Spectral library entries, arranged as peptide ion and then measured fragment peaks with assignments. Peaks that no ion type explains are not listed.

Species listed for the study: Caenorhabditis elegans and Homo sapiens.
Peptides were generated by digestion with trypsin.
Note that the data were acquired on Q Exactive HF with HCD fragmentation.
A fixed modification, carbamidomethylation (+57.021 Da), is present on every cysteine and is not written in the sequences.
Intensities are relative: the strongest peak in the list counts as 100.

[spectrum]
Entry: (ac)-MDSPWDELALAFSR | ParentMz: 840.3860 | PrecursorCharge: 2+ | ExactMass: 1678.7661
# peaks
120.080  48 [imm. F]
146.063  31 [a1]
174.058  63 [b1]
175.119  66 [y1]
256.144  49 [internal PW-CO]
262.150  53 [y2]
284.138  65 [internal PW]
289.085  66 [b2]
358.105  34 [b3-H2O]
399.165  61 [internal PWD]
409.218  75 [y3]
480.257  100 [y4]
528.207  42 [internal PWDE]
593.335  50 [y5]
664.377  61 [y6]
777.458  46 [y7]
903.316  21 [b7]
906.495  63 [y8]
1021.525  86 [y9]
1207.608  46 [y10]
1304.665  71 [y11]
Reliability: firm

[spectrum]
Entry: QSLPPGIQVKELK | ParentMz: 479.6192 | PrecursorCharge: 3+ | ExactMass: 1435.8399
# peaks
101.071  26 [a1]
129.102  100 [y1-H2O]
130.086  52 [y1-NH3]
147.112  82 [y1]
155.081  33 [internal PG]
198.087  35 [b2-H2O]
216.098  20 [b2]
252.134  38 [internal PPG]
260.196  59 [y2]
268.164  27 [internal PGI]
311.171  49 [b3-H2O]
365.217  23 [internal LPPG]
408.219  21 [b4-H2O]
485.273  21 [internal QVKE]
554.836  19 [y10++]
562.296  66 [b6-H2O]
675.383  18 [b7-H2O]
744.459  57 [y6]
914.567  28 [y8]
1011.622  31 [y9]
Reliability: firm

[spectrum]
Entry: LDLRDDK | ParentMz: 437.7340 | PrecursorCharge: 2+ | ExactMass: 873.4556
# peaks
84.081  38 [imm. K-NH3]
86.096  100 [imm. L/I]
101.107  3 [imm. K]
129.102  26 [y1-H2O]
130.086  23 [y1-NH3]
147.112  28 [y1]
201.123  11 [a2]
229.118  8 [b2]
244.129  3 [y2-H2O]
245.114  4 [y2-NH3]
262.139  34 [y2]
323.679  5 [y5++]
385.219  18 [internal DLR]
500.246  10 [internal DLRD]
613.328  11 [b5]
646.351  7 [y5]
761.376  5 [y6]
Reliability: good

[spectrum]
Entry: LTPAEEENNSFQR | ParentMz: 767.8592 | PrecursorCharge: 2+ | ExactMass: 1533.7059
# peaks
175.118  88 [y1]
187.143  41 [a2]
215.138  43 [b2]
298.138  68 [internal PAE]
303.175  24 [y2]
427.180  43 [internal PAEE]
450.249  24 [y3]
537.278  40 [y4]
651.318  30 [y5]
660.792  66 [y11++]
765.364  60 [y6]
894.405  69 [y7]
1023.449  64 [y8]
1152.479  100 [y9]
1223.524  64 [y10]
1320.589  62 [y11]
Reliability: firm

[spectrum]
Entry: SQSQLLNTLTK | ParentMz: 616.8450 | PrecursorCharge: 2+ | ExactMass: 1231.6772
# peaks
86.096  100 [imm. L/I]
87.055  7 [imm. N]
129.102  18 [y1-H2O]
130.086  12 [y1-NH3]
147.112  24 [y1]
199.071  14 [b2-NH3]
216.098  43 [b2]
227.175  7 [internal LL]
248.159  10 [y2]
462.289  6 [y4]
576.330  11 [y5]
672.391  24 [y6-NH3]
689.416  12 [y6]
802.505  10 [y7]
1017.589  15 [y9]
Reliability: firm

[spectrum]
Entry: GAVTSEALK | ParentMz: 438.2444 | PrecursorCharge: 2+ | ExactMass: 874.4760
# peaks
72.081  100 [imm. V]
74.060  2 [imm. T]
84.045  2 [imm. E-H2O]
84.080  5 [imm. K-NH3]
86.096  12 [imm. L/I]
101.071  23 [a2]
129.065  12 [b2]
129.102  5 [y1-H2O]
130.086  3 [y1-NH3]
147.112  8 [y1]
173.128  5 [internal VT-CO]
183.113  5 [internal VT-H2O]
201.122  6 [internal VT]
228.134  3 [b3]
260.198  4 [y2]
288.117  5 [internal SEA]
331.232  5 [y3]
389.163  5 [internal TSEA]
460.275  2 [y4]
547.307  8 [y5]
648.355  12 [y6]
Reliability: firm